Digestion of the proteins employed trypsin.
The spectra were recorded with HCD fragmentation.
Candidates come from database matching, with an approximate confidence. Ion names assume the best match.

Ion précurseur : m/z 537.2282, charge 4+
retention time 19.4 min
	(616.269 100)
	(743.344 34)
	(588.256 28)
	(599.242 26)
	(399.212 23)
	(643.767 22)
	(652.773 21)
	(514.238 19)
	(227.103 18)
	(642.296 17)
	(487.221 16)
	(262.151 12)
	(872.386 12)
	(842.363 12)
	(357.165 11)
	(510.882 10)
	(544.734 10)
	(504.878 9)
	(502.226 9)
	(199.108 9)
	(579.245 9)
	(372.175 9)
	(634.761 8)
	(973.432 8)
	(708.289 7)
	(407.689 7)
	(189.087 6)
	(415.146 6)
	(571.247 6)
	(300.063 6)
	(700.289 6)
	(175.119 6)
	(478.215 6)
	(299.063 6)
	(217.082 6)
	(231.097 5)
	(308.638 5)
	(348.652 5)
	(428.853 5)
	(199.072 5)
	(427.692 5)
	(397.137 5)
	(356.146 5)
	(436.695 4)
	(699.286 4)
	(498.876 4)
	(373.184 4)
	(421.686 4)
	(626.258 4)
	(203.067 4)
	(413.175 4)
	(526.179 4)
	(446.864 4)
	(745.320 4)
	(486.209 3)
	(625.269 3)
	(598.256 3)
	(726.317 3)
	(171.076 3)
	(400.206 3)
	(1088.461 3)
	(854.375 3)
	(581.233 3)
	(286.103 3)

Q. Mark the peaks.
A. y(1) 175.119, y(2) 262.151, y(3) 399.212, y(4) 514.238, y(5) 642.296, y(6) 743.344, y(6)++ 372.175, y(7) 872.386, y(7)++ 436.695, y(8) 973.432, y(8)++ 487.221, y(9) 1088.461, y(9)++ 544.734, y(10)++ 588.256, y(11)++ 652.773, y(13)+++ 510.882, b(2) 217.082, b(3) 373.184, b(4) 502.226, b(5) 616.269, b(5)++ 308.638, b(6)++ 357.165, b(7) 842.363, b(7)++ 421.686, b(8)++ 486.209, y(5)-NH3 625.269, y(6)-NH3 726.317, y(7)-H2O 854.375, y(7)-H2O++ 427.692, y(8)-H2O++ 478.215, y(10)-H2O++ 579.245, y(11)-H2O++ 643.767, y(12)-H2O++ 708.289, b(2)-H2O 199.072, b(5)-H2O 598.256, b(5)-NH3 599.242, b(6)-NH3++ 348.652, b(7)-NH3++ 413.175, a(2) 189.087, int(PE-CO) 199.108, int(SD) 203.067, int(PE) 227.103, int(TE) 231.097, int(PEE) 356.146

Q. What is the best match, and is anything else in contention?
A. SERENPEESDTETQDHSR
Estimated probability: 99%
Lower-ranked matches: none found

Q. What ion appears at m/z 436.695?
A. The annotation at m/z 436.695 is y(7)++, which stands for the last 7 residues (ETQDHSR), charge 2+.